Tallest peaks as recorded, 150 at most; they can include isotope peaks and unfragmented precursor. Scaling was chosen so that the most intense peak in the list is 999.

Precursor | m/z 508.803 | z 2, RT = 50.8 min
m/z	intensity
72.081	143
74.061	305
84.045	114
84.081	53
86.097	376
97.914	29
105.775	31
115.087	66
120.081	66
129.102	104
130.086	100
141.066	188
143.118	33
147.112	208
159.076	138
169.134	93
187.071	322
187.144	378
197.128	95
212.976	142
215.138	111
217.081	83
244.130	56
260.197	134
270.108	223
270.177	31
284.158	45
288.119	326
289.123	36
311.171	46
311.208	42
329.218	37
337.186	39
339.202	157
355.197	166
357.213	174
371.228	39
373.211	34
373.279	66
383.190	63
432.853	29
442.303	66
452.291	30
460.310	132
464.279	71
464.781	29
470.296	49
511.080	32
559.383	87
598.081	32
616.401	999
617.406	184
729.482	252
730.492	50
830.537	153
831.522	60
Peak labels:
immonium V 72.08
immonium T 74.06
immonium K-17 84.08
immonium L/I 86.10
y1-18 129.10
y1-17 130.09
y1 147.11
a2 159.08
b2 187.07
internal TI-28 187.14
internal TI-18 197.13
internal TI 215.14
internal DT 217.08
internal GVS 244.13
y2 260.20
b3-18 270.11
b3 288.12
b3 isotope 289.12
internal IGVS 357.21
internal TIGV 371.23
y3 373.28
b4-18 383.19
y4-18 442.30
y4 460.31
y9-18^2+ 464.28
y9-18^2+ isotope 464.78
y5 559.38
y6 616.40
y6 isotope 617.41
y7 729.48
y7 isotope 730.49
y8 830.54
Candidate: ADTIGVSLIK, confident
PTMs: none
Intensity explained: 78%
Bonds covered: 8 of 9
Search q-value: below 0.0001
Source protein: Glycerol-3-phosphate dehydrogenase [NAD(+)], cytoplasmic (GPD1, Q5EA88)
Taxon: Bos taurus
Neutral mass: 1015.591 Da

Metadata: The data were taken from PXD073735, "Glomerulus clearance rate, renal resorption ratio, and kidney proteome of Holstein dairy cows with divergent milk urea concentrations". The biological source of the sample is Bos taurus. Recorded for this sample: strain: German Holstein; material: kidney cortex and medulla; medium: total mixed ration, 15% crude protein. The protease used was trypsin. Source instrument: Q Exactive HF.